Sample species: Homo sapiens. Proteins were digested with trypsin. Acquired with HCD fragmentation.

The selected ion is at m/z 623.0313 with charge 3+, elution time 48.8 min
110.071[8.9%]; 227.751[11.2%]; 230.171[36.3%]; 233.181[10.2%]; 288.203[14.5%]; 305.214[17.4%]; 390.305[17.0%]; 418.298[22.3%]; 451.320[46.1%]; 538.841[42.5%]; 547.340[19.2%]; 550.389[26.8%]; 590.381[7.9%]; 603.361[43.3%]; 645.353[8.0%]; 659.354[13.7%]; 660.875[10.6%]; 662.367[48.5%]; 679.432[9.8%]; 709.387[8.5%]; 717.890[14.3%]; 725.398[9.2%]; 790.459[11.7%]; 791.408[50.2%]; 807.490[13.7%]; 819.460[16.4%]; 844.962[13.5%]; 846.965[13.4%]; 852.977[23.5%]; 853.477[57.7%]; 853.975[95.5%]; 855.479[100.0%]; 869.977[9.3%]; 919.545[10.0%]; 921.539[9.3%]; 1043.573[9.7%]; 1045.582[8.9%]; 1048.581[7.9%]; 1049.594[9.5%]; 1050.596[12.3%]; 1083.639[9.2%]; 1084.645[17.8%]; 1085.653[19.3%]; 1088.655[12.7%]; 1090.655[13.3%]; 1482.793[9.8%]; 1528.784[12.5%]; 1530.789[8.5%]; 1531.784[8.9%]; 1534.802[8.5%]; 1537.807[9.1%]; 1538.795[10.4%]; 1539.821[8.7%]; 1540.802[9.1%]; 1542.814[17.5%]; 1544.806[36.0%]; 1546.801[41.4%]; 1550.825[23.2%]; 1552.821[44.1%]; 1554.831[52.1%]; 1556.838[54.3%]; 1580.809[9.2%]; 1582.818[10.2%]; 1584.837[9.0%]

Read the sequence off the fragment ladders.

For precursor m/z 623.0313 and charge 3+: neutral mass 1866.072 Da.

Stepping through the y ions from the C-terminus, beginning from water plus a proton (19.018):
y1 451.320: +432.302 = K(+304.21)
y2 550.389: +99.069 = V
y3 679.432: +129.043 = E
y4 807.490: +128.058 = Q
The whole peptide (MH+) lies 1059.59 above the last y ion, matching a gap, left open

The b ladder begins at 1.007 (a proton) and is read from the N-terminus:
b1 418.298: +417.291 = L/I with the terminal +304.21
b2 547.340: +129.042 = E
b3 662.367: +115.027 = D
b4 791.408: +129.041 = E

Joining the ladders at b 791.408 and y 807.490: 269.19 = a gap that could be L/I + R

What the steps support is (tmtpro)-LEDE<269.19>QEVK(tmtpro); they leave the rest open. Each L may be isoleucine.

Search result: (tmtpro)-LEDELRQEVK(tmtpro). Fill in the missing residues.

269.19: LR, 269.185 by calculation
The peptide's calculated mass is 1866.071 Da.

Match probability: 99%
Labelled peaks: 451.320 = y1, 550.389 = y2, 679.432 = y3, 807.490 = y4, 538.841 = y6(2+), 603.361 = y7(2+), 660.875 = y8(2+), 725.398 = y9(2+), 418.298 = b1, 547.340 = b2, 662.367 = b3, 791.408 = b4, 659.354 = b8(2+), 790.459 = y4-NH3, 1043.573 = b6-NH3, 390.305 = a1, 305.214 = tag ion